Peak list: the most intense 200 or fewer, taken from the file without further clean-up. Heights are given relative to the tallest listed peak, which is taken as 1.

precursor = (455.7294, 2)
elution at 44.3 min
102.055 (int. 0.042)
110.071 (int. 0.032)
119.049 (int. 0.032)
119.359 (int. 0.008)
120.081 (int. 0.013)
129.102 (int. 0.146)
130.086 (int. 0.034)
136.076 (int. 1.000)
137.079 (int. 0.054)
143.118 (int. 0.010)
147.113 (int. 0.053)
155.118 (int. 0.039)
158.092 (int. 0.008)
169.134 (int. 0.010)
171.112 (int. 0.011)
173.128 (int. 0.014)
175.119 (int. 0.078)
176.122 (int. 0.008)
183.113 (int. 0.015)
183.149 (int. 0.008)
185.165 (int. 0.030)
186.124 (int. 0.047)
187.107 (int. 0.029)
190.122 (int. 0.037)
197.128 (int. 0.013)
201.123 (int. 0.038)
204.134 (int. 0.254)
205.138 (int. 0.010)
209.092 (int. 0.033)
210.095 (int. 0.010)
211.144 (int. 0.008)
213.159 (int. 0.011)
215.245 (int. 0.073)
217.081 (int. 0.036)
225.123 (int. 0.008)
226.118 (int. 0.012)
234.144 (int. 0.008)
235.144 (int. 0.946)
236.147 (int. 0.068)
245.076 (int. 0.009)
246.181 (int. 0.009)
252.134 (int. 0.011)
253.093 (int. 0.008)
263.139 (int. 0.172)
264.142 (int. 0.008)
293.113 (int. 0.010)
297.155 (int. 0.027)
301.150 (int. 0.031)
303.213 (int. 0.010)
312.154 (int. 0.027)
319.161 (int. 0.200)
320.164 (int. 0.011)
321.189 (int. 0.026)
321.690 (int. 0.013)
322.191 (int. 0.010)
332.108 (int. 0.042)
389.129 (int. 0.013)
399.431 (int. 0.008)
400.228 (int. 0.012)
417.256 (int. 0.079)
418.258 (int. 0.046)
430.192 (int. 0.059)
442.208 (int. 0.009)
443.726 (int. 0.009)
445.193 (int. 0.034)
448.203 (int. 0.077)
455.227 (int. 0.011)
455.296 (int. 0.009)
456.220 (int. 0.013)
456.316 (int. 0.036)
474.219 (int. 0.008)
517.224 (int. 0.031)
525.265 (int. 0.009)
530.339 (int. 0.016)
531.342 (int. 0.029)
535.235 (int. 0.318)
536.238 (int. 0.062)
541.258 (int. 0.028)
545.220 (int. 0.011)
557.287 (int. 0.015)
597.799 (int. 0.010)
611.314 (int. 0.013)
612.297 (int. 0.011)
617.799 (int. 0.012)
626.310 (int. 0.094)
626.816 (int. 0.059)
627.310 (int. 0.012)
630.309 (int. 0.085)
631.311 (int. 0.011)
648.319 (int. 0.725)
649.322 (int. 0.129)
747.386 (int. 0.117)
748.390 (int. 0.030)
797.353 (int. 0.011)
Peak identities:
  136.08 Imm-Y
  235.14 a(2)+
  648.32 y(6)+
  535.24 y(5)+
  204.13 y(2)+
  319.16 y(3)+
  263.14 b(2)+
  129.10 y(1)-H2O+
  649.32 y(6)+ isotope
  747.39 y(7)+
  630.31 y(6)-H2O+
  448.20 y(4)+
  236.15 a(2)+ isotope
  536.24 y(5)+ isotope
  430.19 y(4)-H2O+
  137.08 Imm-Y isotope
  147.11 y(1)+
  186.12 y(2)-H2O+
  332.11 int(SED)
  102.06 Imm-E
  201.12 int(LS)
  217.08 int(SE)
  130.09 y(1)-NH3+
  445.19 int(LSED)
  517.22 y(5)-H2O+
  301.15 y(3)-H2O+
  748.39 y(7)+ isotope
  185.17 int(VL-CO)
  187.11 y(2)-NH3+
  183.11 int(LS-H2O)
  173.13 int(LS-CO)
  389.13 int(SEDG)
  631.31 y(6)-H2O+ isotope
  213.16 int(VL)
  320.16 y(3)+ isotope
  205.14 y(2)+ isotope
  245.08 int(ED)
  264.14 b(2)+ isotope
Peptide: YVLSEDGK [0.99]
Mods: none
Precursor error: -0.1 ppm
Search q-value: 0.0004
Protein match: Isoleucine--tRNA ligase (ileS, B9L8Z9)
Position in protein: 255-262
Precursor neutral mass: 909.444 Da

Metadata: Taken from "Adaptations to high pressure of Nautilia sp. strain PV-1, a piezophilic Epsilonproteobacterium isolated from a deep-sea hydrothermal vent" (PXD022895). Material from Nautilia sp. PV-1 was analysed. The sample: strain: PV-1; material: cells; genome: NZ_CP026530. Proteolysis was carried out with trypsin. Instrument = Q Exactive HF.